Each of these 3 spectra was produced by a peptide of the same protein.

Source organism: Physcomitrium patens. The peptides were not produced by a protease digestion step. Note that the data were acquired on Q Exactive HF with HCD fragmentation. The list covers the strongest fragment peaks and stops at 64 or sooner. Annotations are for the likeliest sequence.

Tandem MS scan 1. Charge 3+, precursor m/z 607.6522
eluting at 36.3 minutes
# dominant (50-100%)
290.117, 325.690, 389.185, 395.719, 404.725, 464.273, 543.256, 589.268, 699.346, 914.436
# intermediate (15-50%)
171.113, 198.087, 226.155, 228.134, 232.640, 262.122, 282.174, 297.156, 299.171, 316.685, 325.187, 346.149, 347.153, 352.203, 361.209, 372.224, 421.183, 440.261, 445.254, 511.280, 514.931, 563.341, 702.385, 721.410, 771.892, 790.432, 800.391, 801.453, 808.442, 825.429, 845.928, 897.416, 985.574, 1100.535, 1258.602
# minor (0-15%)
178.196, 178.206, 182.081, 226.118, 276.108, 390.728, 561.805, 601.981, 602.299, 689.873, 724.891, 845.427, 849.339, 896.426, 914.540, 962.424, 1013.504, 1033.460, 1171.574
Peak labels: 602.299: y5; 699.346: y6; 800.391: y7; 914.436: y8; 1013.504: y9; 1100.535: y10; 1171.574: y11; 1258.602: y12; 464.273: b4; 232.640: b4 2+; 563.341: b5; 282.174: b5 2+; 325.690: b6 2+; 721.410: b7; 361.209: b7 2+; 808.442: b8; 404.725: b8 2+; 511.280: b10 2+; 561.805: b11 2+; 771.892: b15 2+; 845.427: b16 2+; 896.426: y8-H2O; 897.416: y8-NH3; 316.685: b6-H2O 2+; 352.203: b7-H2O 2+; 790.432: b8-H2O; 395.719: b8-H2O 2+; 445.254: b9-H2O 2+; 601.981: parent-NH3 3+; 421.183: internal PHAD; 845.928: b16 2+ iso1
Likeliest peptide: VRAHVSASVNTPHADFL [secure, 99%]

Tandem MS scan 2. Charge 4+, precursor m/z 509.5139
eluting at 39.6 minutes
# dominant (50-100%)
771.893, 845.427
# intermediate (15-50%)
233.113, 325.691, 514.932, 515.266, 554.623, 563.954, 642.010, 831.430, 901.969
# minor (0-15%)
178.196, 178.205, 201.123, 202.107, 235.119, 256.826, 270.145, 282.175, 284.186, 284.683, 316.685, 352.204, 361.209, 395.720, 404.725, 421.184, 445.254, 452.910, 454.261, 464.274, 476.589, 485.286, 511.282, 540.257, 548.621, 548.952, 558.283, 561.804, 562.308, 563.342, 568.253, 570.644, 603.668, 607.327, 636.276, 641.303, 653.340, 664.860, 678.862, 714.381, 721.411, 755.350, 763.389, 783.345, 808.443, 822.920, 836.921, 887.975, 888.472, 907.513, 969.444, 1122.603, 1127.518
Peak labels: 233.113: y2; 464.274: b4; 563.342: b5; 282.175: b5 2+; 325.691: b6 2+; 721.411: b7; 361.209: b7 2+; 808.443: b8; 404.725: b8 2+; 907.513: b9; 454.261: b9 2+; 511.282: b10 2+; 1122.603: b11; 561.804: b11 2+; 678.862: b13 2+; 452.910: b13 3+; 714.381: b14 2+; 476.589: b14 3+; 771.893: b15 2+; 514.932: b15 3+; 845.427: b16 2+; 563.954: b16 3+; 901.969: b17 2+; 316.685: b6-H2O 2+; 352.204: b7-H2O 2+; 395.720: b8-H2O 2+; 445.254: b9-H2O 2+; 836.921: b16-NH3 2+; 235.119: internal PH; 421.184: internal PHAD; 568.253: internal PHADF; 515.266: b15 3+ iso1
Likeliest peptide: VRAHVSASVNTPHADFLVD [secure, 99%]

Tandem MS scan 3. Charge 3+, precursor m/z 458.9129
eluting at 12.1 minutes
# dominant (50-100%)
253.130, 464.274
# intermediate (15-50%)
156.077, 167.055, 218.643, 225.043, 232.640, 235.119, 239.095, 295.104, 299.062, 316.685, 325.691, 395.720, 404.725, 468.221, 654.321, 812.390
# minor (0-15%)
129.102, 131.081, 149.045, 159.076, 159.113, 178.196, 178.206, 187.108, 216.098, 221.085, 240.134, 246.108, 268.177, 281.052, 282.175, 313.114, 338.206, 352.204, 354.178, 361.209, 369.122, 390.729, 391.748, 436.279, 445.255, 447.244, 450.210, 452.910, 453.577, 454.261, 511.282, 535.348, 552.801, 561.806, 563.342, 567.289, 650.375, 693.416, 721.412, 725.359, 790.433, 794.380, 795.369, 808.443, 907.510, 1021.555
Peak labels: 156.077: y1; 253.130: y2; 354.178: y3; 468.221: y4; 567.289: y5; 654.321: y6; 725.359: y7; 812.390: y8; 464.274: b4; 232.640: b4 2+; 563.342: b5; 282.175: b5 2+; 650.375: b6; 325.691: b6 2+; 721.412: b7; 361.209: b7 2+; 808.443: b8; 404.725: b8 2+; 907.510: b9; 454.261: b9 2+; 1021.555: b10; 511.282: b10 2+; 561.806: b11 2+; 235.119: y2-H2O; 450.210: y4-H2O; 794.380: y8-H2O; 795.369: y8-NH3; 447.244: b4-NH3; 316.685: b6-H2O 2+; 352.204: b7-H2O 2+; 790.433: b8-H2O; 395.720: b8-H2O 2+; 445.255: b9-H2O 2+; 552.801: b11-H2O 2+; 436.279: a4; 535.348: a5; 693.416: a7; 452.910: parent-H2O 3+; 131.081: internal SA-CO; 159.076: internal SA; 159.113: internal VS-CO; 187.108: internal VS; 216.098: internal NT; 246.108: internal SAS
Likeliest peptide: VRAHVSASVNTPH [secure, 99%]

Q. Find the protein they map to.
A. Uncharacterized protein (LOC112289478, A0A2K1JR32).

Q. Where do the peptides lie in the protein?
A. VRAHVSASVNTPH (112-124), VRAHVSASVNTPHADFL (112-128), VRAHVSASVNTPHADFLVD (112-130).

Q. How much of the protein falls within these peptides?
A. In residues: 19 of 257, or 7%.